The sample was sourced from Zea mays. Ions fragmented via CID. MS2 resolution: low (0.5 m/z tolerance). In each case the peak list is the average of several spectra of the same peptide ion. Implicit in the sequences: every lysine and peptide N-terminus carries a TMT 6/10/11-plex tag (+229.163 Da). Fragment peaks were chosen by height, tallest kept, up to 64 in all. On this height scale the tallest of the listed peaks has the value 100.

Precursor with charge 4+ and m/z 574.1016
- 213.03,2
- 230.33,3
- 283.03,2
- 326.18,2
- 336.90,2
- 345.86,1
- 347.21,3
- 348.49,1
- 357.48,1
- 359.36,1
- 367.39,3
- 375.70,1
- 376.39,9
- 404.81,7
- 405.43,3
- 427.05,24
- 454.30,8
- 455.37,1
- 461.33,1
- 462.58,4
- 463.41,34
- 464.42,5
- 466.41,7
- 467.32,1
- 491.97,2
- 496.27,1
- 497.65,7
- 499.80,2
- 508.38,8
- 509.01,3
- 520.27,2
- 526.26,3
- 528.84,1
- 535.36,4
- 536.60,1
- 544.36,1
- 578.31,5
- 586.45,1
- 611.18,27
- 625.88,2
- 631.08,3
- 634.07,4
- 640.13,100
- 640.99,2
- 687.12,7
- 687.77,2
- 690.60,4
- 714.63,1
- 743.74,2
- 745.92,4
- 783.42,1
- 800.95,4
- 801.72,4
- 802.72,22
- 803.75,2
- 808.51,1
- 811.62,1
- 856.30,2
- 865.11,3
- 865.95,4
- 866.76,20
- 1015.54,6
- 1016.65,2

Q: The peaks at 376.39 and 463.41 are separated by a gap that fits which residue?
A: Observed difference: 87.02. Matching residue: serine (S). Residue mass: 87.03.

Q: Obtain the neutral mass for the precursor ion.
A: 2292.377 Da, from (m/z − 1.00728) × 4.

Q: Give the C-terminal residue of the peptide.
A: K (lysine).

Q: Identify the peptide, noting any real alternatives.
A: HVVQDLKPDIQVSK
Confidence in the match: confident, 99%
Competing matches: none found

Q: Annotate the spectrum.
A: 367.39 is b_1; 376.39 is y_1; 404.81 is b_5 2+; 427.05 is b_7 3+; 463.41 is y_2; 464.42 is y_2 isotope; 466.41 is b_2; 467.32 is b_2 isotope; 508.38 is y_7 2+; 611.18 is b_12 3+; 631.08 is b_7-H2O 2+; 640.13 is b_7 2+; 687.12 is y_8 2+; 690.60 is y_4; 802.72 is b_10 2+; 865.11 is y_11 2+; 866.76 is b_11 2+; 1015.54 is y_7; 1016.65 is y_7 isotope

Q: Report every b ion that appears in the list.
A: b1, b2, b5, b7, b10, b11 and b12.

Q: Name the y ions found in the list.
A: y1, y2, y4, y7, y8 and y11.

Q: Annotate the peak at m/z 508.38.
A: That's y_7 2+ at m/z 508.38, in other words the last 7 residues (PDIQVSK), charge 2+.